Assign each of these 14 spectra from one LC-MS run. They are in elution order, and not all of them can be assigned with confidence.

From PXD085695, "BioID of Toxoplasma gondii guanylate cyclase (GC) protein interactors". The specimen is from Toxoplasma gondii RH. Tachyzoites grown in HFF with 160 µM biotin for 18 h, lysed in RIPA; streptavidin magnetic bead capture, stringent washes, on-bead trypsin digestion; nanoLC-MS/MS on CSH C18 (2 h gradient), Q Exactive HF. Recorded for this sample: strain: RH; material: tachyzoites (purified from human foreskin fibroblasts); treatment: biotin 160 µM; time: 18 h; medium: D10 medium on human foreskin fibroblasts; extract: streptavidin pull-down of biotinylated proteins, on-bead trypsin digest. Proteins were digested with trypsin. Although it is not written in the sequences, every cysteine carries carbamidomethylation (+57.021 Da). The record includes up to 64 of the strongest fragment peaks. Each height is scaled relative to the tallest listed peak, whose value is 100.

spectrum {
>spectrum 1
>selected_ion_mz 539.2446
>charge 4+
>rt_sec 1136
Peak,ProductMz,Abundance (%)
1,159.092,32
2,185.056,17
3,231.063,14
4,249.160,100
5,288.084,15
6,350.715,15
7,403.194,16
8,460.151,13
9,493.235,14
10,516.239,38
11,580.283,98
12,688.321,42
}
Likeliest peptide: YIDDGSQSEPSCDRRPGSK (confidence 0.60)
Neutral mass: 2152.949 Da
Peak identities:
350.72,y6 2+
580.28,y10 2+
688.32,y12 2+
249.16,a2
231.06,int(DD)
288.08,int(DDG)
460.15,int(PSCD)

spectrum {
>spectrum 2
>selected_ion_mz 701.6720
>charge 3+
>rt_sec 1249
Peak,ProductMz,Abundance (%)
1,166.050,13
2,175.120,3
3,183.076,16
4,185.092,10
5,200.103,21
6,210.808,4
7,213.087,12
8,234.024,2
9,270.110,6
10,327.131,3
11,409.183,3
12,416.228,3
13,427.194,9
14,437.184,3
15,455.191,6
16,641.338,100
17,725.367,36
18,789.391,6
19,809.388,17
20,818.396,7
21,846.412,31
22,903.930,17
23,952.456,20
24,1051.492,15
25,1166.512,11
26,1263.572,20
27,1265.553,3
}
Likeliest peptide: AQPDGGGAPGTAGGPRDPQPSGR (confidence 0.90)
Modified residues: none | Precursor mass error: +2.5 ppm | Matched intensity: 77% | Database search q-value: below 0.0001 | Protein's organism: Toxoplasma gondii | Neutral mass: 2101.994 Da
Peak identities:
175.12,y1
416.23,y4
641.34,y6
725.37,y15 2+
789.39,y17 2+
846.41,y19 2+
903.93,y20 2+
952.46,y21 2+
200.10,b2
809.39,y18-NH3 2+
183.08,b2-NH3
185.09,int(PS)
213.09,int(PD)
270.11,int(PDG)
327.13,int(PDGG)
455.19,int(PDGGGA)

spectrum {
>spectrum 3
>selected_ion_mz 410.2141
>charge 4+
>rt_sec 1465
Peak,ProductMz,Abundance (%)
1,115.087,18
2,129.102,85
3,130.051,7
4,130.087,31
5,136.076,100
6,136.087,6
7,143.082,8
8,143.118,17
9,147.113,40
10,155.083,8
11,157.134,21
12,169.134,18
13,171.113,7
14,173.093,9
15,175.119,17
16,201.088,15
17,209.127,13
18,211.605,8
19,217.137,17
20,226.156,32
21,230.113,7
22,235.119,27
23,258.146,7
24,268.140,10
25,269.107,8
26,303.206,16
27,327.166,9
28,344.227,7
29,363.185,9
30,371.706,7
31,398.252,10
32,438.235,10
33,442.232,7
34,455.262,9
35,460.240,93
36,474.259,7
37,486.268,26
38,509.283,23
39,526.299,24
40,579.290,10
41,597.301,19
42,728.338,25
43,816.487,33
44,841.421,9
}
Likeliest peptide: KPTQAEAALMHPSEK (confidence 0.99)
Modified residues: none | Precursor mass error: +1.8 ppm | Matched intensity: 50% | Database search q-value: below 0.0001 | Protein's organism: Toxoplasma gondii | Neutral mass: 1636.827 Da
Peak identities:
147.11,y1
363.19,y3
460.24,y4
597.30,y5
728.34,y6
841.42,y7
226.16,b2
455.26,b4
526.30,b5
129.10,y1-H2O
130.09,y1-NH3
258.15,y2-H2O
173.09,y3-H2O 2+
442.23,y4-H2O
579.29,y5-H2O
209.13,b2-NH3
438.24,b4-NH3
327.17,int(PTQ)

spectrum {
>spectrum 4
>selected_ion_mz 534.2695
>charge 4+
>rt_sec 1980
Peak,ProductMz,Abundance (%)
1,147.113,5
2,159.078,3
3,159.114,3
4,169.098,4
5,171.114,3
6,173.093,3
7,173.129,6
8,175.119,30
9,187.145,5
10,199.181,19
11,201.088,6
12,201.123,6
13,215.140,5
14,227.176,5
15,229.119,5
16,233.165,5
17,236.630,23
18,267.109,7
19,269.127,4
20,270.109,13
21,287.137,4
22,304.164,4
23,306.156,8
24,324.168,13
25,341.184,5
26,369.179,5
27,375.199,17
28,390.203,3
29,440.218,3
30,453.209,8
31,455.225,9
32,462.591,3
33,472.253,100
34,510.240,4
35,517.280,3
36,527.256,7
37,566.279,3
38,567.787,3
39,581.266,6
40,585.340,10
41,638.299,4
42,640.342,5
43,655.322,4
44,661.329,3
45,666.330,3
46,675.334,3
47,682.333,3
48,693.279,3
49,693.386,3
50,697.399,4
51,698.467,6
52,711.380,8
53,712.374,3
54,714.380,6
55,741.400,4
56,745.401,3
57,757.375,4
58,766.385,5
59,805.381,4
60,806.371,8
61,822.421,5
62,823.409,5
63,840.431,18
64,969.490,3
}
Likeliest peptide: SVHEGAGKPGDVAGSAELPAER (confidence 0.99)
Modified residues: none | Precursor mass error: +1.8 ppm | Matched intensity: 64% | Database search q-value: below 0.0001 | Neutral mass: 2133.049 Da
Peak identities:
175.12,y1
304.16,y2
375.20,y3
472.25,y4
236.63,y4 2+
585.34,y5
714.38,y6
324.17,b3
453.21,b4
510.24,b5
581.27,b6
638.30,b7
766.39,b8
567.79,b12 2+
675.33,b15 2+
287.14,y2-NH3
455.23,y4-NH3
169.10,b2-H2O
306.16,b3-H2O
666.33,b15-H2O 2+
823.41,b18-NH3 2+
159.11,a2
159.08,int(SA)
171.11,int(VA)
173.09,int(AE-CO)
201.09,int(AE)
267.11,int(HE)
270.11,int(PGD)
369.18,int(PGDV)
440.22,int(PGDVA)

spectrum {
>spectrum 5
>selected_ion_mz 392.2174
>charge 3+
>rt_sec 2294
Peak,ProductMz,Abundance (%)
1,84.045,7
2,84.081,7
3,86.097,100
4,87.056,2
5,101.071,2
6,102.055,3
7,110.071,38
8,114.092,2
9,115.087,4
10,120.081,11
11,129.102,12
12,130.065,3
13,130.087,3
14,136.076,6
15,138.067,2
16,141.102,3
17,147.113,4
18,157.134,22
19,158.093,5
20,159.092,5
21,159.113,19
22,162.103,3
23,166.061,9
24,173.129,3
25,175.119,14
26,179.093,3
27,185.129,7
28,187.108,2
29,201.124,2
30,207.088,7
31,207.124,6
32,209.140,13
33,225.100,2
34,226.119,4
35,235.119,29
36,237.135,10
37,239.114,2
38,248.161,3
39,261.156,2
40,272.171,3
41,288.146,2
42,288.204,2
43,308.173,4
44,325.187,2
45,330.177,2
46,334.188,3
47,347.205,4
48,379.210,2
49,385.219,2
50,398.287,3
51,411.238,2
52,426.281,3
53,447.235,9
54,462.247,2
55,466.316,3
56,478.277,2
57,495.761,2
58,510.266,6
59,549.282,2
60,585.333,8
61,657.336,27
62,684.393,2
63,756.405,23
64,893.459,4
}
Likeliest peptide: LAPHVFYTAR (confidence 0.99)
Modified residues: none | Precursor mass error: +0.8 ppm | Matched intensity: 68% | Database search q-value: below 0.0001 | Neutral mass: 1173.630 Da
Peak identities:
175.12,y1
347.21,y3
510.27,y4
657.34,y5
756.41,y6
893.46,y7
447.24,y7 2+
495.76,y8 2+
185.13,b2
158.09,y1-NH3
330.18,y3-NH3
157.13,a2
207.12,int(PH-CO)
209.14,int(HV-CO)
235.12,int(PH)
237.14,int(HV)
334.19,int(PHV)
86.10,L/I immonium
110.07,H immonium
120.08,F immonium
136.08,Y immonium

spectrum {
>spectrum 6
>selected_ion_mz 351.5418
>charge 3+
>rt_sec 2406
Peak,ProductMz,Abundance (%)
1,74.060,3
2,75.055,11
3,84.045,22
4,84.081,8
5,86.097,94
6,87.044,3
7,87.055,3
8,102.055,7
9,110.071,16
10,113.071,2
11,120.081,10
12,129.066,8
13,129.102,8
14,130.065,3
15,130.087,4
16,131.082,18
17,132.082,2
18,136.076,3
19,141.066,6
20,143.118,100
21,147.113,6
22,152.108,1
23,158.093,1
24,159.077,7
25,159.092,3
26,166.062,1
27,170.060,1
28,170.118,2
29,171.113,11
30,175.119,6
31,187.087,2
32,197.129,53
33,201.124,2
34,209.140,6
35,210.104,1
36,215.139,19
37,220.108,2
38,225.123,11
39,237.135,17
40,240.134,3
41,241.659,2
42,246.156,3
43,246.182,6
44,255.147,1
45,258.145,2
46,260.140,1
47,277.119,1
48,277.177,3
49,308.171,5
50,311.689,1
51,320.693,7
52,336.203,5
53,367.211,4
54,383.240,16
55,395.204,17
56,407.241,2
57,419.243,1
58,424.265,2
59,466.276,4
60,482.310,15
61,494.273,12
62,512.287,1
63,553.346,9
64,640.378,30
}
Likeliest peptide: ELGISAVHVK (confidence 0.99)
Modified residues: none | Precursor mass error: +0.9 ppm | Matched intensity: 50% | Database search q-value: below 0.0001 | Protein's organism: Toxoplasma gondii | Neutral mass: 1051.604 Da
Peak identities:
147.11,y1
74.06,y1 2+
246.18,y2
383.24,y3
482.31,y4
241.66,y4 2+
553.35,y5
277.18,y5 2+
640.38,y6
320.69,y6 2+
129.10,y1-H2O
130.09,y1-NH3
311.69,y6-H2O 2+
225.12,b2-H2O
102.06,a1
215.14,a2
240.13,int(GIS-H2O)
258.15,int(GIS)
308.17,int(AVH)
336.20,int(VHV)
395.20,int(SAVH)
407.24,int(AVHV)
84.05,E-H2O immonium
84.08,K-NH3 immonium
86.10,L/I immonium
110.07,H immonium

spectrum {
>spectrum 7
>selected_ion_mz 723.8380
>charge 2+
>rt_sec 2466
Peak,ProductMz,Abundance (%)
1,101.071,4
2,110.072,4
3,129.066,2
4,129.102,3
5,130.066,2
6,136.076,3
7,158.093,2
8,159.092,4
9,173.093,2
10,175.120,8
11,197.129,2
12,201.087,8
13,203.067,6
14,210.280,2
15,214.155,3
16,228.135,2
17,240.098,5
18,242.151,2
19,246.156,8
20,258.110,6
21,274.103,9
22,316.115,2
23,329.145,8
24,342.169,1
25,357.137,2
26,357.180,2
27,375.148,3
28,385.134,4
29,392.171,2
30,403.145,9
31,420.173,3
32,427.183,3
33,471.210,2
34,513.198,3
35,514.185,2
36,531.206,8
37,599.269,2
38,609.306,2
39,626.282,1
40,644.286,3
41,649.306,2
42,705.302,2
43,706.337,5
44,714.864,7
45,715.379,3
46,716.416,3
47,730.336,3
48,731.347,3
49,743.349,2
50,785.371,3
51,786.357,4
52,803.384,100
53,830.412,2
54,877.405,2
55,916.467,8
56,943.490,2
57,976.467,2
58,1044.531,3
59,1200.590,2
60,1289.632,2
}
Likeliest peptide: SDAEQIPGGSICGR (confidence 0.99)
Modified residues: only the fixed ones | Precursor mass error: +3.1 ppm | Matched intensity: 73% | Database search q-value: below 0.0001 | Protein's organism: Toxoplasma gondii | Neutral mass: 1445.661 Da
Peak identities:
175.12,y1
392.17,y3
649.31,y6
706.34,y7
803.38,y8
916.47,y9
1044.53,y10
203.07,b2
274.10,b3
403.15,b4
531.21,b5
644.29,b6
158.09,y1-NH3
375.15,y3-NH3
785.37,y8-H2O
786.36,y8-NH3
385.13,b4-H2O
513.20,b5-H2O
514.19,b5-NH3
626.28,b6-H2O
173.09,int(AE-CO)
201.09,int(AE)
214.16,int(QI-CO)
240.10,int(EQ-H2O)
242.15,int(QI)
258.11,int(EQ)
316.12,int(DAE)
329.15,int(AEQ)
101.07,Q immonium

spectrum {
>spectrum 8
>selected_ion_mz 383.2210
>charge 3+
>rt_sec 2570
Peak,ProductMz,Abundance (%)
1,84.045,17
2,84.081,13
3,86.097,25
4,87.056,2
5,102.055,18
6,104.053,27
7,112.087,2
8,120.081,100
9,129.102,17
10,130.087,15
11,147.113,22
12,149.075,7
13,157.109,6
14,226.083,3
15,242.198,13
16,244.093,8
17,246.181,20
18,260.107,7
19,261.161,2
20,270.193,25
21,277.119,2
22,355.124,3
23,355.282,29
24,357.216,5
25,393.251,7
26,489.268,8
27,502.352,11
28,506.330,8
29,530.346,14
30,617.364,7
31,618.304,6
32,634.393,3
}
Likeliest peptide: RLIFENEVK (confidence 0.99)
Modified residues: none | Precursor mass error: +1.3 ppm | Matched intensity: 82% | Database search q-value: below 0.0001 | Neutral mass: 1146.641 Da
Peak identities:
147.11,y1
246.18,y2
489.27,y4
270.19,b2
530.35,b4
129.10,y1-H2O
130.09,y1-NH3
357.22,y3-H2O
242.20,a2
355.28,a3
502.35,a4
226.08,int(EN-H2O)
244.09,int(EN)
261.16,int(IF)
277.12,int(FE)
84.05,E-H2O immonium
84.08,K-NH3 immonium
86.10,L/I immonium
87.06,N immonium
102.06,E immonium
112.09,R-NH3 immonium
120.08,F immonium

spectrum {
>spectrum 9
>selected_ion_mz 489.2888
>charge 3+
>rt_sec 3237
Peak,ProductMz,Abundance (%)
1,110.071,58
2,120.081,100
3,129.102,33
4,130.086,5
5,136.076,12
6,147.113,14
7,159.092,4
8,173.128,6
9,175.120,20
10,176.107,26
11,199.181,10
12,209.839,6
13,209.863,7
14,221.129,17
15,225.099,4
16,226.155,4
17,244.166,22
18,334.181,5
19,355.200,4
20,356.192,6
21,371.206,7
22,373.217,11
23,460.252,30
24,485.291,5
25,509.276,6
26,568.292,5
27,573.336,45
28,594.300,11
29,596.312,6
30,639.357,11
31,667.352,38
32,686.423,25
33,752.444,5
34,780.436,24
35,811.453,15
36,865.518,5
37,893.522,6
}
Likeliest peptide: VRDPQALILSPTR (confidence 0.99)
Modified residues: none | Precursor mass error: +2.3 ppm | Matched intensity: 55% | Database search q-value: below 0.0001 | Protein's organism: Toxoplasma gondii | Neutral mass: 1464.845 Da
Peak identities:
175.12,y1
373.22,y3
460.25,y4
573.34,y5
686.42,y6
371.21,b3
596.31,b5
667.35,b6
334.18,b6 2+
780.44,b7
893.52,b8
356.19,y3-NH3
120.08,b2-NH3 2+
639.36,a6
752.44,a7

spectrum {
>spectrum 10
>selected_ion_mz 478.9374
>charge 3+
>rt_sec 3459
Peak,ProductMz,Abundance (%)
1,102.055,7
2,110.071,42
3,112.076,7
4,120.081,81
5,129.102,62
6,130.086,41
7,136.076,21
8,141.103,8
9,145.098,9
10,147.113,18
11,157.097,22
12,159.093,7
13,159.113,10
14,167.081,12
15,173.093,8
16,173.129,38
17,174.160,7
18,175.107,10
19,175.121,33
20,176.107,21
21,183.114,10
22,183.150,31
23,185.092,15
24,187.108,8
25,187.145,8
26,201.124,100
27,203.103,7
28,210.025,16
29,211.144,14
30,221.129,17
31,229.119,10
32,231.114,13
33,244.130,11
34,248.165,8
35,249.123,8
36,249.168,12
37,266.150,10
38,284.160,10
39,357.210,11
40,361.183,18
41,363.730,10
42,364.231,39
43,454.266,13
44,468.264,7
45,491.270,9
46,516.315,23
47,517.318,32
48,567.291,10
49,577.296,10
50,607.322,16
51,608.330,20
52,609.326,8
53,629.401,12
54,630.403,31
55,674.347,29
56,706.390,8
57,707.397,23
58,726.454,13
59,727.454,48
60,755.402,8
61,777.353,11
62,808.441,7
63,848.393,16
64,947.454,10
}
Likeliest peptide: TAAIPPPLPSSVER (confidence 0.90)
Modified residues: none | Precursor mass error: +1.8 ppm | Matched intensity: 11% | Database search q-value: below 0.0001 | Protein's organism: Toxoplasma gondii | Neutral mass: 1433.790 Da
Peak identities:
175.12,y1
577.30,y5
674.35,y6
491.27,y9 2+
173.09,b2
244.13,b3
357.21,b4
454.27,b5
145.10,a2
102.06,E immonium

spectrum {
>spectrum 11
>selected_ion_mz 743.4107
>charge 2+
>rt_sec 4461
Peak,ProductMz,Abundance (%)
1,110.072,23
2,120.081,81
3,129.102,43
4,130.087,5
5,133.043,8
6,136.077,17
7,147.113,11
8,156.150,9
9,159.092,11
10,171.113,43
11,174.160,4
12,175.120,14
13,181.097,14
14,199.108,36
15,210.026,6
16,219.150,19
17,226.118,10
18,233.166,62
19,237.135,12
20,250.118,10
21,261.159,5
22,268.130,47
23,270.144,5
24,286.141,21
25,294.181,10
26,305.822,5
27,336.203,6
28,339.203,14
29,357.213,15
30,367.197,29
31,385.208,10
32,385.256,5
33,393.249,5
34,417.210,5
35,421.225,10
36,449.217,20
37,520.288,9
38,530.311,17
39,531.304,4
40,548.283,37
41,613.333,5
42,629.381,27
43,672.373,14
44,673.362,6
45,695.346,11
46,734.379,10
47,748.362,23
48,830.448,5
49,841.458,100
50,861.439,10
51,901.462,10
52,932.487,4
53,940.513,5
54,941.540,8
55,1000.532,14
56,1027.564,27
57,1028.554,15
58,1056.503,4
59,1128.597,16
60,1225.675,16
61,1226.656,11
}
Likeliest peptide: FIPTSVPDVHVFK (confidence 0.99)
Modified residues: none | Precursor mass error: +2.8 ppm | Matched intensity: 68% | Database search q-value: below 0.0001 | Protein's organism: Toxoplasma gondii | Neutral mass: 1484.807 Da
Peak identities:
147.11,y1
294.18,y2
393.25,y3
530.31,y4
629.38,y5
841.46,y7
421.23,y7 2+
940.51,y8
1027.56,y9
1128.60,y10
1225.68,y11
613.33,y11 2+
261.16,b2
129.10,y1-H2O
130.09,y1-NH3
233.17,a2
171.11,int(PT-CO)
181.10,int(PT-H2O)
199.11,int(PT)
237.14,int(VH)
268.13,int(PTS-H2O)
286.14,int(PTS)
336.20,int(VHV)
385.21,int(PTSV)
449.22,int(PDVH)
548.28,int(PDVHV)
110.07,H immonium
120.08,F immonium

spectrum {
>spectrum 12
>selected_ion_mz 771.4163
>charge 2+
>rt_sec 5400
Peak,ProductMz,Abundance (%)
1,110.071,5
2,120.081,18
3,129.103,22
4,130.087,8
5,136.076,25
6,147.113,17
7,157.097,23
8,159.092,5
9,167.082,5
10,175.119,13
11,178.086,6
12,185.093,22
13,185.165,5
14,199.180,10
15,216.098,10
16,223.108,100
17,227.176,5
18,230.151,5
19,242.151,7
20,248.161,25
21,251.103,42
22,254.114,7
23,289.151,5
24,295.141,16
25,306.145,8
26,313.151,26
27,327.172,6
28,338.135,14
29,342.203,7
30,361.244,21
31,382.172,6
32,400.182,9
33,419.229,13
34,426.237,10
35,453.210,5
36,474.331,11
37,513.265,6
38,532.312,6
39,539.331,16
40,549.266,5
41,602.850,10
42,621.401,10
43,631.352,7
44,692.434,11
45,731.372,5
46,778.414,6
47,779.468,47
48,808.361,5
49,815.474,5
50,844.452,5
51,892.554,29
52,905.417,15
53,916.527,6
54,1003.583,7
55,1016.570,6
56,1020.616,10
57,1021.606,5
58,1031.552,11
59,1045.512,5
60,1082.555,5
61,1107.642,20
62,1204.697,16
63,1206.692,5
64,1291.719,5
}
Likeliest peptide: SYSPSQISAFILTK (confidence 0.99)
Modified residues: none | Precursor mass error: +2.8 ppm | Matched intensity: 77% | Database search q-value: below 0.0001 | Protein's organism: Toxoplasma gondii | Neutral mass: 1540.818 Da
Peak identities:
147.11,y1
248.16,y2
361.24,y3
474.33,y4
621.40,y5
692.43,y6
779.47,y7
892.55,y8
1020.62,y9
1107.64,y10
1204.70,y11
602.85,y11 2+
1291.72,y12
251.10,b2
338.14,b3
129.10,y1-H2O
130.09,y1-NH3
230.15,y2-H2O
1003.58,y9-NH3
223.11,a2
157.10,int(SP-CO)
167.08,int(SP-H2O)
185.09,int(SP)
199.18,int(IL-CO)
216.10,int(SQ)
227.18,int(IL)
242.15,int(QI)
295.14,int(PSQ-H2O)
306.15,int(SAF)
313.15,int(PSQ)
400.18,int(SPSQ)
419.23,int(ISAF)
426.24,int(PSQI)
513.27,int(PSQIS)
120.08,F immonium
136.08,Y immonium

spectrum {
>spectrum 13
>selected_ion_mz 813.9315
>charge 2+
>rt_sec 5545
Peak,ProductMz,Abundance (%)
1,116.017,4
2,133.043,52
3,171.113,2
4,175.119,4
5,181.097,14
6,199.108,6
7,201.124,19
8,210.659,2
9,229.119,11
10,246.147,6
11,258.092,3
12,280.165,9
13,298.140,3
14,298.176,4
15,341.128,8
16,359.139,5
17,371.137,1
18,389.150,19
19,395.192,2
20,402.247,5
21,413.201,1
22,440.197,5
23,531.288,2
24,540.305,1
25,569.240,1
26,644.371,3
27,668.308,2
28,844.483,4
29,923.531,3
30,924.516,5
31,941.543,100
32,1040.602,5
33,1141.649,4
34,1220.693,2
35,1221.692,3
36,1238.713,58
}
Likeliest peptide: DLCPTVPSLIELNR (confidence 0.99)
Modified residues: only the fixed ones | Precursor mass error: +2.3 ppm | Matched intensity: 94% | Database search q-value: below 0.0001 | Neutral mass: 1625.848 Da
Peak identities:
175.12,y1
402.25,y3
531.29,y4
644.37,y5
844.48,y7
941.54,y8
1040.60,y9
1141.65,y10
1238.71,y11
229.12,b2
389.15,b3
923.53,y8-H2O
924.52,y8-NH3
1220.69,y11-H2O
1221.69,y11-NH3
371.14,b3-H2O
569.24,b5-H2O
668.31,b6-H2O
201.12,a2
171.11,int(PT-CO)
181.10,int(PT-H2O)
199.11,int(PT)
258.09,int(CP)
280.17,int(PTV-H2O)
298.18,int(PTV)
341.13,int(CPT-H2O)
359.14,int(CPT)
540.31,int(PSLIE)
133.04,C(cam) immonium

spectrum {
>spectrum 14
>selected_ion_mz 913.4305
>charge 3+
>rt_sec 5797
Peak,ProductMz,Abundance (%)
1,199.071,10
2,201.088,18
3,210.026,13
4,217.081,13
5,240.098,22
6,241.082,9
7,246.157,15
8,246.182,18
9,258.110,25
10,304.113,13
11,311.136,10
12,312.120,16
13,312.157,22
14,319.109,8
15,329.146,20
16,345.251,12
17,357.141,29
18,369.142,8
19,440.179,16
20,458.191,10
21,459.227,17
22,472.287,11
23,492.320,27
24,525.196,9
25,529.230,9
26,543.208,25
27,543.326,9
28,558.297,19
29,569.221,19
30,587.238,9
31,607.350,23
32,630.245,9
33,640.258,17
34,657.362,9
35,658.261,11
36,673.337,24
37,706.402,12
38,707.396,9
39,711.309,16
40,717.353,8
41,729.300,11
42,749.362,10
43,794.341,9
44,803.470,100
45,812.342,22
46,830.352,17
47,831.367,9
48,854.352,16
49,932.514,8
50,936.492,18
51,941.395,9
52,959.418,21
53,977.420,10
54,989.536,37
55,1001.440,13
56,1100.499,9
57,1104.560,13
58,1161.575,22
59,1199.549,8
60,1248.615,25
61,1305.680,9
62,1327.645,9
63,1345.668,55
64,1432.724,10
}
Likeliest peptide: EAEQEAATFLSESPSGDGEPVDFVVK (confidence 0.98)
Modified residues: none | Precursor mass error: +3.3 ppm | Matched intensity: 75% | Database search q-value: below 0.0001 | Protein's organism: Toxoplasma gondii | Neutral mass: 2737.270 Da
Peak identities:
246.18,y2
345.25,y3
492.32,y4
607.35,y5
803.47,y7
932.51,y8
989.54,y9
1104.56,y10
1161.58,y11
1248.62,y12
1345.67,y13
673.34,y13 2+
201.09,b2
458.19,b4
587.24,b5
658.26,b6
729.30,b7
830.35,b8
977.42,b9
1327.65,y13-H2O
312.12,b3-H2O
440.18,b4-H2O
569.22,b5-H2O
640.26,b6-H2O
812.34,b8-H2O
959.42,b9-H2O
199.07,int(SE-H2O)
217.08,int(SE)
240.10,int(EQ-H2O)
258.11,int(EQ)
304.11,int(SES)
311.14,int(AEQ-H2O)
312.16,int(PVD)
329.15,int(AEQ)
357.14,int(PSGD)
459.23,int(PVDF)
543.21,int(PSGDGE)
558.30,int(PVDFV)
657.36,int(PVDFVV)